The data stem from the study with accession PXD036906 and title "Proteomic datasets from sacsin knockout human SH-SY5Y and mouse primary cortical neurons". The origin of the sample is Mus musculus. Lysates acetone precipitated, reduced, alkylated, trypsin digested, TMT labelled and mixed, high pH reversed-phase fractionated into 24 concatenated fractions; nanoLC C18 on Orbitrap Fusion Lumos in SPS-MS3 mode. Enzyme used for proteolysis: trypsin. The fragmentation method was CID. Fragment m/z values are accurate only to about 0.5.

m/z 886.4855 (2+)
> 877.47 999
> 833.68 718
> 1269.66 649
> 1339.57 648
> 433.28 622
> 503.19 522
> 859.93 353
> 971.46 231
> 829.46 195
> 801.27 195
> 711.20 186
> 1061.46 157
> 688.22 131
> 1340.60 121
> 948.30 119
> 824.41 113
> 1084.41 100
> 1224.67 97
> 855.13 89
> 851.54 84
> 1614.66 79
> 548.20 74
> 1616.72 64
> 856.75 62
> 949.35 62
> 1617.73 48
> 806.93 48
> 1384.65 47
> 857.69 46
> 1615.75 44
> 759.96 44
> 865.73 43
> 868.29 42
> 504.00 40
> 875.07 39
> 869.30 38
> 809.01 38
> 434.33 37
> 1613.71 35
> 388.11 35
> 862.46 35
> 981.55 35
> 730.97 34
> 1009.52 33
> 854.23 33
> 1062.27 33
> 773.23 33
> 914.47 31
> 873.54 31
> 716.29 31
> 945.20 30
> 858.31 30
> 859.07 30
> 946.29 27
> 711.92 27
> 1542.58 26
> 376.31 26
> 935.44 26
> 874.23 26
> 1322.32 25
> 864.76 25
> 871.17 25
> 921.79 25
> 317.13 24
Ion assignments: 376.31 is y1 +K[TMT6plex]; 433.28 is y2 +G; 548.20 is y3 +D; 711.20 is y4 +Y; 824.41 is y5 +I; 971.46 is y6 +F; 1084.41 is y7 +I; 1269.66 is y9 +GQ; 1384.65 is y10 +D; 317.13 is b1 +[TMT6plex]-S; 388.11 is b2 +A; 503.19 is b3 +D; 688.22 is b5 +GQ; 801.27 is b6 +I; 948.30 is b7 +F; 1061.46 is b8 +I; 1224.67 is b9 +Y; 1339.57 is b10 +D; 877.47 is precursor-H2O++; 434.33 is y2 isotope; 504.00 is b3 isotope; 949.35 is b7 isotope; 1062.27 is b8 isotope; 1340.60 is b10 isotope
Putative peptide: [TMT6plex]-SADGQIFIYDGK[TMT6plex] - confident
Modifications: a TMT 6/10/11-plex tag on the N-terminus and a TMT 6/10/11-plex tag on K12; Molecular formula: C75[13C]8H128N16[15N]2O24; Precursor error: +0.4 ppm; Explained intensity: 66%; Backbone bonds with an ion: 10 of 11; Protein: WD repeat-containing protein 1 (Wdr1, O88342); Protein's organism: Mus musculus; Neutral mass: 1770.956 Da; Peptide ends: one end was not made by the enzyme